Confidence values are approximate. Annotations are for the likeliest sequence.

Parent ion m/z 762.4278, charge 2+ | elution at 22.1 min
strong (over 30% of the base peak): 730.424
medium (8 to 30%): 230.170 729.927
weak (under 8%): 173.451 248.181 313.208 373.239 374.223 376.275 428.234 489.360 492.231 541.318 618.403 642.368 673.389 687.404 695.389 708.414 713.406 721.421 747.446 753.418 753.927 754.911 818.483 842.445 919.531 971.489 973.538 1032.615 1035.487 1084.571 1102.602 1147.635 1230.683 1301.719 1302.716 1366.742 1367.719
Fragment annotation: 730.424 y4-NH3; 230.170 tag ion; 428.234 b2-CH4SO; 376.275 y1; 1032.615 y7; 818.483 y5; 489.360 y2; 971.489 b7-CH4SO; 919.531 y6; 374.223 y4++; 842.445 b6-CH4SO; 1147.635 y8; 618.403 y3; 642.368 b4-CH4SO; 747.446 y4; 541.318 b3-CH4SO; 492.231 b2; 1084.571 b8-CH4SO; 713.406 b5-CH4SO; 753.927 precursor-H2O++ iso1; 753.418 precursor-H2O++; 1035.487 b7
Peptide call: [TMT6plex]-M[Oxidation]DLTAEELK[TMT6plex] (fairly high)
Formula: C60[13C]8H116N12[15N]2O22S; Bond coverage: 8 of 8; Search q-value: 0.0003

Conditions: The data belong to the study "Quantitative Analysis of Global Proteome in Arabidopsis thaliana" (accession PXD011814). The sample under study is from Arabidopsis thaliana. Liquid nitrogen grinding, urea lysis, TCA precipitation, trypsin digestion, TMT 6-plex labelling, high pH RP-HPLC into 18 fractions, nanoLC-MS/MS on Q Exactive with EASY-nLC 1000. Recorded for this sample: material: seedling. The sample was digested using trypsin. Fragmentation: HCD; instrument: Q Exactive.